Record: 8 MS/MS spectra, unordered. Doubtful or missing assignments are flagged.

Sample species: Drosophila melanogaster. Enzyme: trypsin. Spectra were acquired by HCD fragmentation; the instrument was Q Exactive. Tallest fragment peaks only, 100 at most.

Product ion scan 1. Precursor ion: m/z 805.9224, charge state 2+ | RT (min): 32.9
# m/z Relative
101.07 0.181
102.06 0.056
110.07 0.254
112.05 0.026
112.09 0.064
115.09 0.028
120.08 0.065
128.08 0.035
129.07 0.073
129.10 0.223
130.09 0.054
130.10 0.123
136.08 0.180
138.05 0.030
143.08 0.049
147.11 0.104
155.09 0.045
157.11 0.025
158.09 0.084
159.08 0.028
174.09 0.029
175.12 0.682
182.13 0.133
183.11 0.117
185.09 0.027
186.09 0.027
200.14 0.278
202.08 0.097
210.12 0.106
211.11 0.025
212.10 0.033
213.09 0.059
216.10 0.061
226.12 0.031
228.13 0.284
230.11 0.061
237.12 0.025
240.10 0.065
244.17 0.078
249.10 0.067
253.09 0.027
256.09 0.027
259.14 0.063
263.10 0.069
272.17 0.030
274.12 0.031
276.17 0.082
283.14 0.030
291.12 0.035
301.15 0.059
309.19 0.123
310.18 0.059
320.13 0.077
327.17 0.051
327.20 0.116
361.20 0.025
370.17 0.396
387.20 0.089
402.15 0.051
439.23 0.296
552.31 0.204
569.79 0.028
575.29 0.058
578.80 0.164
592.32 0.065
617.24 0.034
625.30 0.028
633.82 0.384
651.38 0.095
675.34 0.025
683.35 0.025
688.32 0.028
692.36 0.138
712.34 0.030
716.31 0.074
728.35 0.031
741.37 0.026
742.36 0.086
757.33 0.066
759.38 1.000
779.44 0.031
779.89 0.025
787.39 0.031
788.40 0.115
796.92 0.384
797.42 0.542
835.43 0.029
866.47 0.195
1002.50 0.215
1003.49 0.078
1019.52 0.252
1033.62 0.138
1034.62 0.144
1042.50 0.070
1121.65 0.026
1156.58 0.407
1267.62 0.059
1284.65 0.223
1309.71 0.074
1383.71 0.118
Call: QVVQHH[Oxidation]SQVIYTR - probable
From protein: Small ribosomal subunit protein eS25 (RpS25, P48588); Residues: 98-110
Fragment assignments:
175.12: y1
797.42: prec-NH3^2
1156.58: y9
796.92: prec-H2O^2
633.82: y10-H2O^2
439.23: y3
228.13: b2
200.14: a2
110.07: Imm-H
1019.52: y8
1284.65: y10
1002.50: y8-NH3
552.31: y4
866.47: y7
101.07: a1
136.08: Imm-Y
578.80: y9^2
692.36: y11^2
309.19: b3-H2O
1383.71: y11
327.20: b3
210.12: b2-H2O
651.38: y5
158.09: y1-NH3
276.17: y2
1042.50: b9-NH3
592.32: b5
112.09: Imm-R-NH3
259.14: y2-NH3
216.10: int(SQ)
1267.62: y10-NH3
310.18: b3-NH3
575.29: b5-NH3
291.12: int(HH[Oxidation])
728.35: b6-NH3
779.44: y6
569.79: y9-H2O^2
683.35: y11-H2O^2
157.11: y1-H2O
211.11: b2-NH3

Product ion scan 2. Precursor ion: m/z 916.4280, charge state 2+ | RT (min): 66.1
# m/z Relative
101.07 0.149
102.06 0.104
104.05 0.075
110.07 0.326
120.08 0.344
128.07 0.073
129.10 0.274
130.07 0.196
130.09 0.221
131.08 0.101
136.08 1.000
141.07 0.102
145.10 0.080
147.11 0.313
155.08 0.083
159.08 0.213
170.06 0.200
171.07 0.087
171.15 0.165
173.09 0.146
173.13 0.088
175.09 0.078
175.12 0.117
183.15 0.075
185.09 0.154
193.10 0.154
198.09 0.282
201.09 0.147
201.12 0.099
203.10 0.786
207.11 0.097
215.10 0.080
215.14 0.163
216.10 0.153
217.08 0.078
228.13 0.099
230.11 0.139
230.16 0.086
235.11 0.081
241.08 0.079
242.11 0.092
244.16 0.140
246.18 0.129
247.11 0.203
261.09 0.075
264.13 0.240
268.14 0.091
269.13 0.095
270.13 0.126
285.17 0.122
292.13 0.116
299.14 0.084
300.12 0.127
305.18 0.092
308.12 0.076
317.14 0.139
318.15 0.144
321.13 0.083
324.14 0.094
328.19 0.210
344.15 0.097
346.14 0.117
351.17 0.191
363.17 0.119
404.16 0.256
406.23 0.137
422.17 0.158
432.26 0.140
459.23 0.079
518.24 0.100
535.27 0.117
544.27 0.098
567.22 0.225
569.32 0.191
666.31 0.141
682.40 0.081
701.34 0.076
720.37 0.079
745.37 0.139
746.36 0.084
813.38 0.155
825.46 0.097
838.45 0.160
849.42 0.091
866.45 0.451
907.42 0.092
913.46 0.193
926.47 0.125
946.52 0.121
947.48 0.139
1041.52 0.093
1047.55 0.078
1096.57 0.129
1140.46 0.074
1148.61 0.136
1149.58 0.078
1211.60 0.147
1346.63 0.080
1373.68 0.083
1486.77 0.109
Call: QYAEEN[Deamidated]GLLFMETSAK - probable
From protein: Ras-related protein Rab5 (Rab5, Q9V3I2); Residues: 159-174
Fragment assignments:
136.08: Imm-Y
120.08: Imm-F
147.11: y1
129.10: y1-H2O
264.13: a2
130.09: y1-NH3
813.38: y7
101.07: a1
1211.60: y11
666.31: y6
406.23: y4
1096.57: y10
926.47: y8
363.17: b3
346.14: b3-NH3
535.27: y5
292.13: b2
102.06: Imm-E
201.12: y2-NH3
907.42: prec-H2O^2
305.18: y3
104.05: Imm-M

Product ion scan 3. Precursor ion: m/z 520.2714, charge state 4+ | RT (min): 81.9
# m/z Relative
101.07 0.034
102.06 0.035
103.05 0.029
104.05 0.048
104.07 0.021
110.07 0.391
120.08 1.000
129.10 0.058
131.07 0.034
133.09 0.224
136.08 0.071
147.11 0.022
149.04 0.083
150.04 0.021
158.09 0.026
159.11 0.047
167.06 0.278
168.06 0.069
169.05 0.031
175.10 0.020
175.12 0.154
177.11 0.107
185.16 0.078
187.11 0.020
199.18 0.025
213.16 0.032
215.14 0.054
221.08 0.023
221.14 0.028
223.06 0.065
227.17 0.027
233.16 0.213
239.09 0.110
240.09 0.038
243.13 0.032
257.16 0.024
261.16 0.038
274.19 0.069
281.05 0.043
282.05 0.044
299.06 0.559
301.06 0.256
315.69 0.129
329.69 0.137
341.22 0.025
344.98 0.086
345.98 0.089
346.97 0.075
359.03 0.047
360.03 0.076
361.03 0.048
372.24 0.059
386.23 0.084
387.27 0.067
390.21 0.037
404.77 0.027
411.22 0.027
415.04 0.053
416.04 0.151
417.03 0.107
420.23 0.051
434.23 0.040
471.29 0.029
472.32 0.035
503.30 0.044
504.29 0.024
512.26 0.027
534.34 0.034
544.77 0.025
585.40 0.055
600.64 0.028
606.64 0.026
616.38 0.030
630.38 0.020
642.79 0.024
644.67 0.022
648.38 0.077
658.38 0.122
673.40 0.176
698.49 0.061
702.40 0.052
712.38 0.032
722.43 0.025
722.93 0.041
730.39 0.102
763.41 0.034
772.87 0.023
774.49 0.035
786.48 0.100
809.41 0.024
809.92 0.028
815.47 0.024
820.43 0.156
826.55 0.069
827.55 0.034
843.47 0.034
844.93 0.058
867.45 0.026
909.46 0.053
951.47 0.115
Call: FLEAYRPIHMGDNFIVR - confident
Fragment assignments:
120.08: Imm-F
110.07: Imm-H
233.16: a2
820.43: y7
175.12: y1
951.47: y8
648.38: y5
136.08: Imm-Y
274.19: y2
387.27: y3
844.93: y14^2
909.46: y15^2
104.05: Imm-M
261.16: b2
390.21: b3
102.06: Imm-E
763.41: y6
534.34: y4
606.64: y15^3
158.09: y1-NH3
544.77: y9^2
809.41: y13^2
257.16: y2-NH3
772.87: b13^2

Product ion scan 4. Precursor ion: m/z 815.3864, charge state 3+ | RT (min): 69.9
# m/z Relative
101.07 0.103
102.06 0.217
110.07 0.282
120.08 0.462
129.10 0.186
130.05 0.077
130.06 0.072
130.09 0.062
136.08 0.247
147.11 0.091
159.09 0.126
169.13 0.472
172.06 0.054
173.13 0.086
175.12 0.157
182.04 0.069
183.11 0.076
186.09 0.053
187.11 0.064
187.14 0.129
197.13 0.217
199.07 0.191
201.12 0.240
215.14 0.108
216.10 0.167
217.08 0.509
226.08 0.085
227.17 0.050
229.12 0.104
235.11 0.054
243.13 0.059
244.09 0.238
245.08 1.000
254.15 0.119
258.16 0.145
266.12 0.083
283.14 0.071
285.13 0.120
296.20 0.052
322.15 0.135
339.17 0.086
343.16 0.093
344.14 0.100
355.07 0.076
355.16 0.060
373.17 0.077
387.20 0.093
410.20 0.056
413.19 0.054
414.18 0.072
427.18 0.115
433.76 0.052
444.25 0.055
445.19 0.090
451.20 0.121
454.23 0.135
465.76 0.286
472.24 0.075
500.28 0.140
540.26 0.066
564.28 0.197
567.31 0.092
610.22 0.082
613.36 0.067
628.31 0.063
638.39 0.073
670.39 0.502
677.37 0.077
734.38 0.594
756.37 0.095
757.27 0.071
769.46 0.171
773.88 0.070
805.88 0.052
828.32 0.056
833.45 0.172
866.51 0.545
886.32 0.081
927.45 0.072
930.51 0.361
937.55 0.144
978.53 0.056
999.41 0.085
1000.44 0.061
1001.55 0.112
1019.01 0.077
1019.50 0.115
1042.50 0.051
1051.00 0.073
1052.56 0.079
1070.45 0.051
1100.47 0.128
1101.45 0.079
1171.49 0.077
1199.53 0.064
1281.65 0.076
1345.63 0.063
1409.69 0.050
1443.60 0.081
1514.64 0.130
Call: N[Deamidated]EVTLEFHQNDDAPVGLLEM[Oxidation]R - confident
From protein: FACT complex subunit Ssrp1 (Ssrp, Q05344); Residues: 144-164
Fragment assignments:
245.08: b2
734.38: y6
866.51: y8-CH4SO
217.08: a2
670.39: y6-CH4SO
120.08: Imm-F
930.51: y8
465.76: y8^2
110.07: Imm-H
102.06: Imm-E
564.28: y4
833.45: y7
175.12: y1
258.16: y2-CH4SO
937.55: y9-CH4SO
500.28: y4-CH4SO
322.15: y2
1514.64: b13
451.20: y3
254.15: int(PVG)
1019.50: y18-CH4SO^2 isotope
427.18: b4-H2O
1001.55: y9
101.07: Imm-Q
344.14: b3
387.20: y3-CH4SO
445.19: b4
1443.60: b12
1019.01: y18-CH4SO^2
677.37: y5
1281.65: y12-CH4SO
1051.00: y18^2
414.18: int(EFH)
773.88: y14-CH4SO^2
613.36: y5-CH4SO
540.26: b5-H2O
1345.63: y12
413.19: int(FHQ)
805.88: y14^2
433.76: y8-CH4SO^2
1042.50: y18-NH3^2
1409.69: y13-CH4SO

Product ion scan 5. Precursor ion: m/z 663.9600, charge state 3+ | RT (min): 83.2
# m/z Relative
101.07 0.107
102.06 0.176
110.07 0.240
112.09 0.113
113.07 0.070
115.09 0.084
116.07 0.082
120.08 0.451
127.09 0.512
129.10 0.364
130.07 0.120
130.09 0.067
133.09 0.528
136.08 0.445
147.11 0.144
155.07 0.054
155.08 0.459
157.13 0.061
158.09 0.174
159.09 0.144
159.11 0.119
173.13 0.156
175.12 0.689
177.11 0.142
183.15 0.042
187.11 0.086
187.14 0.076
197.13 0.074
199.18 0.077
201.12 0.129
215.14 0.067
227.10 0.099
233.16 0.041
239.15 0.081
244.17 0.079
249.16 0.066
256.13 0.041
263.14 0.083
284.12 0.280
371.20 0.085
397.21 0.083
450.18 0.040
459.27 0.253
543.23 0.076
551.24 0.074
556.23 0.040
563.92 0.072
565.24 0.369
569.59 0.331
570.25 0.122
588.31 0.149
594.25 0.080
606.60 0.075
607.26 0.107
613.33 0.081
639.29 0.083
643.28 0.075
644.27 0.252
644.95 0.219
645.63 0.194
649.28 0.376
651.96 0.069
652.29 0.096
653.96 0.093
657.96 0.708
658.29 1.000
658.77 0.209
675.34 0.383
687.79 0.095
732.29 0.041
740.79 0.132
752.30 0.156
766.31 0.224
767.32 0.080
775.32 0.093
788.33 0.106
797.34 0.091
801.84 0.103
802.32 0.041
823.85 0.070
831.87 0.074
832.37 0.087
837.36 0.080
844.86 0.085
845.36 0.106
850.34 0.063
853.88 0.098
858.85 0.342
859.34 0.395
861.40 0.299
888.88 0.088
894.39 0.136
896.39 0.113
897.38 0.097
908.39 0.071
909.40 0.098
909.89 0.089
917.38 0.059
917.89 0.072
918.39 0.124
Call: GPELLTM[Oxidation]WFGESEANVR, carrying a calcium ion in place of two protons (+37.947 Da) at an undetermined site - probable
Fragment assignments:
658.29: prec-NH3^3
657.96: prec-H2O^3
175.12: y1
127.09: a2
155.08: b2
120.08: Imm-F
675.34: y6
569.59: y14^3
284.12: b3
459.27: y4
644.95: y16^3
102.06: Imm-E
158.09: y1-NH3
588.31: y5
159.09: Imm-W
740.79: y12^2
918.39: y15^2
112.09: Imm-R-NH3
845.36: y14-NH3^2
788.33: y13-H2O^2
853.88: y14^2
909.40: y15-H2O^2
797.34: y13^2
909.89: y15-NH3^2
844.86: y14-H2O^2
371.20: y3-NH3
397.21: b4
256.13: a3
732.29: y12-NH3^2
450.18: y8^2

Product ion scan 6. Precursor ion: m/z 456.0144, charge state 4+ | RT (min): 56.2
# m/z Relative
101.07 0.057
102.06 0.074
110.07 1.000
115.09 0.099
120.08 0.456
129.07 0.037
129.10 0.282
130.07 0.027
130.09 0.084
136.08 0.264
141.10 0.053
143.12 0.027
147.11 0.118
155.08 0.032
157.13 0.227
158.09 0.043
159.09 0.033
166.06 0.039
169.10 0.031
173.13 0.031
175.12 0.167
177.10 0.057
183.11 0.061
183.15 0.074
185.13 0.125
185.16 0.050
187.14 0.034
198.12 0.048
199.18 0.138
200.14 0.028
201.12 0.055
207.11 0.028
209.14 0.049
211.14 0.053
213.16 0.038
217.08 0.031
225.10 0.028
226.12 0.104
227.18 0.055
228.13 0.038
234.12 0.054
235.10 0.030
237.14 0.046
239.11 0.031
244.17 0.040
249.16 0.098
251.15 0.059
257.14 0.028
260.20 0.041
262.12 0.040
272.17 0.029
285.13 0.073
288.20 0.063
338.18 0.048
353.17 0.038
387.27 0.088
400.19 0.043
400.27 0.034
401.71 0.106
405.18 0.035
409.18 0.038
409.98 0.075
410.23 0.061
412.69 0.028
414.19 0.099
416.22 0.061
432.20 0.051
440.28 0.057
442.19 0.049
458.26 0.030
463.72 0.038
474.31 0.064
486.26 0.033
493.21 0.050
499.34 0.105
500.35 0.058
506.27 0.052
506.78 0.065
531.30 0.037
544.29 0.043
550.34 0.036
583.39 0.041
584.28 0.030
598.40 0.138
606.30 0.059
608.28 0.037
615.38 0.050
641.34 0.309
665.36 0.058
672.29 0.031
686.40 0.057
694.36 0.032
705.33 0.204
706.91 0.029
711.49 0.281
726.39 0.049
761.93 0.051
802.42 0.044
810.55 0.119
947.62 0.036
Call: IAPQTN[Deamidated]FTHVLVVRPK - likely; or IAPQ[Deamidated]TNFTHVLVVRPK - unlikely
From protein: Translocon-associated protein subunit beta (SsRbeta, Q9VUZ0); Residues: 88-103
Fragment assignments (top candidate):
110.07: Imm-H
120.08: Imm-F
129.10: y1-H2O
711.49: y6
157.13: a2
598.40: y5
185.13: b2
810.55: y7
147.11: y1
499.34: y4
130.09: y1-NH3
409.98: y14^4
474.31: y8^2
410.23: y14^4 isotope
101.07: Imm-Q
761.93: y13-NH3^2
442.19: int(PQTN[Deamidated])
338.18: int(THV)
244.17: y2
947.62: y8
400.27: y3
200.14: y5^3

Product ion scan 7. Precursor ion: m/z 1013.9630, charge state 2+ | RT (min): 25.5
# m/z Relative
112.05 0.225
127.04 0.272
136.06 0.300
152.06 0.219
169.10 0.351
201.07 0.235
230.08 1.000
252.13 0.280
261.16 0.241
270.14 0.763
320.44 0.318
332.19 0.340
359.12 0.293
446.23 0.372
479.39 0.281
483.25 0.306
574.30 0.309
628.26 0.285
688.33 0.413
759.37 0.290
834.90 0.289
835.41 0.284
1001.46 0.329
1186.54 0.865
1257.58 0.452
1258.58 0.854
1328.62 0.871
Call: N[Deamidated]NEPATAAAGQNQANQNANK - likely; or NN[Deamidated]EPATAAAGQNQANQNANK - unlikely
Same sequence; the site is what is uncertain.
Fragment assignments (top candidate):
230.08: b2
1328.62: y13
1186.54: y11
270.14: int(PAT)
1257.58: y12
688.33: y6
446.23: y4
169.10: int(PA)
332.19: y3
1001.46: y9
574.30: y5
483.25: int(PATAAA)
359.12: b3
759.37: y7
834.90: y17^2
628.26: b6
252.13: int(PAT-H2O)
261.16: y2

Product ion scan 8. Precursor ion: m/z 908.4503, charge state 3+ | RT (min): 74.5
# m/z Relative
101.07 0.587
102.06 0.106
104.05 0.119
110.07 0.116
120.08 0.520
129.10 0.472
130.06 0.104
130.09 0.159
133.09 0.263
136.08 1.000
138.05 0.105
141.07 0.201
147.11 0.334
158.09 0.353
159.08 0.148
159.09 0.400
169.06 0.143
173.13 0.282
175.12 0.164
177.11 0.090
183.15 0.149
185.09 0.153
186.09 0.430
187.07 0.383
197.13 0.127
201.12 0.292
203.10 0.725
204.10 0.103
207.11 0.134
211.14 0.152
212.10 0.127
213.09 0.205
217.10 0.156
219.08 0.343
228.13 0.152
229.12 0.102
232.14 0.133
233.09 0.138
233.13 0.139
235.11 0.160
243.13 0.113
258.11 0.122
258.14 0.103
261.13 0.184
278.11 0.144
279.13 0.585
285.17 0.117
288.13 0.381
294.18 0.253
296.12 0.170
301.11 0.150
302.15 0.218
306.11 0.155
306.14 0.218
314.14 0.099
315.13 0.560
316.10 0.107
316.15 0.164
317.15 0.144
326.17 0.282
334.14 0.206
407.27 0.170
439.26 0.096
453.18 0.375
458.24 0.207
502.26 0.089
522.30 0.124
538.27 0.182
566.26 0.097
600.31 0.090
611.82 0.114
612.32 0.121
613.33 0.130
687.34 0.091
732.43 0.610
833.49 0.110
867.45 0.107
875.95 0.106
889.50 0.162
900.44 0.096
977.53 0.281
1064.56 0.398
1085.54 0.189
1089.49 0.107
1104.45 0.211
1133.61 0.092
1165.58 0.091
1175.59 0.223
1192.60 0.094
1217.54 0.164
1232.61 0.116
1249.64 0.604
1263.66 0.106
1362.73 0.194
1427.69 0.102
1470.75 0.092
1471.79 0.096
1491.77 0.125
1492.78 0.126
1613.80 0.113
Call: GEQIAYENPDITQEMLTAVDEVKK as its M+2 isotope - likely
Fragment assignments:
136.08: Imm-Y
101.07: Imm-Q
315.13: b3
129.10: y1-H2O
187.07: b2
147.11: y1
889.50: y8
130.09: y1-NH3
159.08: a2
169.06: b2-H2O
1492.78: y13 isotope
1491.77: y13
104.05: Imm-M
102.06: Imm-E